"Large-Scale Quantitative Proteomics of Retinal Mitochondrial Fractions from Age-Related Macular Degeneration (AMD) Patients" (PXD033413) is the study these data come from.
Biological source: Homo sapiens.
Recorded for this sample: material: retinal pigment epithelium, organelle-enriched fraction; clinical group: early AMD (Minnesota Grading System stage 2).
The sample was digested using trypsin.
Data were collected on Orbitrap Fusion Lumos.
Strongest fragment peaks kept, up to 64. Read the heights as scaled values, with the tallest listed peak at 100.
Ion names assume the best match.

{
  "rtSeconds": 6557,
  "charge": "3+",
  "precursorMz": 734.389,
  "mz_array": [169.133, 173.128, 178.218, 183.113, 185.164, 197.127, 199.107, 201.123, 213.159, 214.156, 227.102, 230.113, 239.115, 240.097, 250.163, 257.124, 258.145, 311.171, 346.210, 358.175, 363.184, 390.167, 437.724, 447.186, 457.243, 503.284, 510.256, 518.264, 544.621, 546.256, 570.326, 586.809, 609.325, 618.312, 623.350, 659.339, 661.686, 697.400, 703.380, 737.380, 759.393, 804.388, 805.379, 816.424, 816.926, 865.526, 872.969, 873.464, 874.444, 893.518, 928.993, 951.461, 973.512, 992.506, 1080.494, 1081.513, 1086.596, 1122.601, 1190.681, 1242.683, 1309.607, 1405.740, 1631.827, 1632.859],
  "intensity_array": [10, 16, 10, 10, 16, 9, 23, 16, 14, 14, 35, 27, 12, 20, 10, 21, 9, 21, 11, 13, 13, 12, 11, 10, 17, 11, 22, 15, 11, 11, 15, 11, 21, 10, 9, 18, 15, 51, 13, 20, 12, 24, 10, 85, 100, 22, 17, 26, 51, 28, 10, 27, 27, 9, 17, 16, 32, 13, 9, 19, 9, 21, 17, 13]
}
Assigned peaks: 363.184 y3 +SEK, 510.256 y4 +F, 609.325 y5 +V, 737.380 y6 +Q, 874.444 y7 +H, 437.724 y7++, 973.512 y8 +V, 1086.596 y9 +L, 1242.683 y11 +GV, 1405.740 y12 +Y, 703.380 y12++, 1631.827 y14 +PE, 816.424 y14++, 872.969 y15++ +L, 201.123 b2 +VT, 457.243 b4 +QQ, 570.326 b5 +L, 258.145 y2-H2O, 759.393 y13-NH3++, 992.506 y17-NH3++, 183.113 b2-H2O, 311.171 b3-H2O, 173.128 a2, 358.175 int TQQ, 390.167 int PEY, 447.186 int PEYG, 546.256 int PEYGV, 659.339 int PEYGVL, 816.926 y14++ 13C, 873.464 y15++ 13C
Sequences that fit: {"VTQQLPEYGVLVHQVFSEK": "99%"}
Calculated mass: 2200.1528 Da; Bonds covered: 12 of 18; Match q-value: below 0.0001; Source protein: FERM and PDZ domain-containing protein 2 (FRMPD2, Q68DX3); Position in protein: 538-556
Likely also present: LREQLGPVTQEFWDNLEK (3+, m/z 734.71): 503.284 y4, 618.312 y5, 697.400 b6, 804.388 y6, 893.518 b8, 951.461 y7, 1080.494 y8, 1309.607 y10